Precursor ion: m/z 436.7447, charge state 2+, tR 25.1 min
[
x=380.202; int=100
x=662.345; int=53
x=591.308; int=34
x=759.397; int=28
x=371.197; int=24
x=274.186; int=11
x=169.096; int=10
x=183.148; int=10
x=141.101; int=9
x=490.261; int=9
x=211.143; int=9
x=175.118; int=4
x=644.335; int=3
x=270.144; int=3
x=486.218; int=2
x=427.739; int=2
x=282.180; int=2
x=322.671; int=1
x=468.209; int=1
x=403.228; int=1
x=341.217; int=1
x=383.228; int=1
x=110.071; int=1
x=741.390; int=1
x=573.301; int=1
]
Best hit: LPATSEVR
Assignment confidence: 0.99
Modified residues: none | Elemental formula: C37H65N11O13 | Precursor mass error: -1.7 ppm | Intensity explained: 99% | Bonds covered: 7 of 7 | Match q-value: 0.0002
Interpreted peaks: [(175.118, "y1"), (274.186, "y2"), (403.228, "y3"), (490.261, "y4"), (591.308, "y5"), (662.345, "y6"), (759.397, "y7"), (380.202, "y7++"), (211.143, "b2"), (282.180, "b3"), (383.228, "b4"), (573.301, "y5-H2O"), (644.335, "y6-H2O"), (322.671, "y6-H2O++"), (741.390, "y7-H2O"), (371.197, "y7-H2O++"), (183.148, "a2"), (427.739, "precursor-H2O++"), (141.101, "PA-CO internal"), (169.096, "PA internal"), (270.144, "PAT internal"), (486.218, "PATSE internal")]

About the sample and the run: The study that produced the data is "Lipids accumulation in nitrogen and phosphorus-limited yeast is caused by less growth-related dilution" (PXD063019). The study's record names Yarrowia lipolytica and Rhodotorula toruloides. Experimental condition: strain: IFO0880; material: cells; method: label-free data-dependent acquisition, Orbitrap Fusion Lumos. The proteins were cleaved with trypsin. Fragmentation used: HCD.